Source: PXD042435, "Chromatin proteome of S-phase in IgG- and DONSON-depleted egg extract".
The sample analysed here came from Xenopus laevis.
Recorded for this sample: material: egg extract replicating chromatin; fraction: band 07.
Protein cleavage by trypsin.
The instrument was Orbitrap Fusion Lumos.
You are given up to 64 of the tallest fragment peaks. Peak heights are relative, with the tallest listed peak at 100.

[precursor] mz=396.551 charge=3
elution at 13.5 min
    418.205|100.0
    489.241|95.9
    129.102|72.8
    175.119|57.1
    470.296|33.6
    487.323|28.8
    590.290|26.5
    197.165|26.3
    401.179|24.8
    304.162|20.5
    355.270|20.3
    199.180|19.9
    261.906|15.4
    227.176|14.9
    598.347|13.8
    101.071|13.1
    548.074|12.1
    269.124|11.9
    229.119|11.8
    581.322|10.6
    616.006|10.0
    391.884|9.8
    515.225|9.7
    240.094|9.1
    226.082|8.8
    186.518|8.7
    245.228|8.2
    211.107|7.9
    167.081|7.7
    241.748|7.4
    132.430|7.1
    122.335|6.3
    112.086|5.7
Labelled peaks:
- imm Q, 101.071
- imm R-NH3, 112.086
- y1, 175.119
- LL-CO internal, 199.180
- LL internal, 227.176
- LD internal, 229.119
- y2, 304.162
- b3, 355.270
- y3-NH3, 401.179
- y3, 418.205
- b4, 470.296
- y4, 489.241
- b5-NH3, 581.322
- y5, 590.290
- b5, 598.347
Top hit: KLLDQTANER [99%]
Intensity explained: 64% | Bond coverage: 7 of 9 | Observed mass: 1186.631 Da | Stretches of unproven order: K1-L3